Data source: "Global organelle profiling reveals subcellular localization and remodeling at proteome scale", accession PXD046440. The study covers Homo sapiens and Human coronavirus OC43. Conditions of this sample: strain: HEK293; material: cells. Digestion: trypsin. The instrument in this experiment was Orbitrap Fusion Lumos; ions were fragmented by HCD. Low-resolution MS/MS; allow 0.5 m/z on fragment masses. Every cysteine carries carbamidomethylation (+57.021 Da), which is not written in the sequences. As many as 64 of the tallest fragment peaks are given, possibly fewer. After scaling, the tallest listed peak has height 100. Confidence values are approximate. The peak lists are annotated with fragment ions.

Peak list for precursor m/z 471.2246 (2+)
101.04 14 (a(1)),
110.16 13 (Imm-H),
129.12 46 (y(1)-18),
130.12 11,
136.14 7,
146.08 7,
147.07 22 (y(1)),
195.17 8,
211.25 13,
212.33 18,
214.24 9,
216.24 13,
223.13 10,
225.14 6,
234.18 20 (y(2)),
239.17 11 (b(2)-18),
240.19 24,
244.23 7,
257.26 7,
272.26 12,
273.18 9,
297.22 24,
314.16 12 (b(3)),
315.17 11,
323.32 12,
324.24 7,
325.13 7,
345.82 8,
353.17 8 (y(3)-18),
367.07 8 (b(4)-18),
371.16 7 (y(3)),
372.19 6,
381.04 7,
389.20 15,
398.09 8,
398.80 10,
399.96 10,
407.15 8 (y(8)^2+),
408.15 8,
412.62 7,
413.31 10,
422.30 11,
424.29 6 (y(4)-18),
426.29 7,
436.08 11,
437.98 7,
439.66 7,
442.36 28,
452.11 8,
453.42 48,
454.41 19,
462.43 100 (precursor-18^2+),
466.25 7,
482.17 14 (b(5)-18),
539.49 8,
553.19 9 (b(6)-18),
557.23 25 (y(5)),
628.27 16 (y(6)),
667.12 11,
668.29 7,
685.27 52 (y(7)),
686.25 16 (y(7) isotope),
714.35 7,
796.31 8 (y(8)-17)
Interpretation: QQGADAHSK
Certainty: 0.99
Alternatives: none in contention
Chemical formula: C37H60N14O15
Monoisotopic mass: 940.4363 Da
Explained intensity: 45%
Cleavages seen: 7 of 8
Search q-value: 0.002
Source protein: Hamartin (TSC1, Q92574)
Residues: 654-662
Protein's organism: Homo sapiens
Termini: one end was not made by the enzyme
Order taken from the database: D5-A6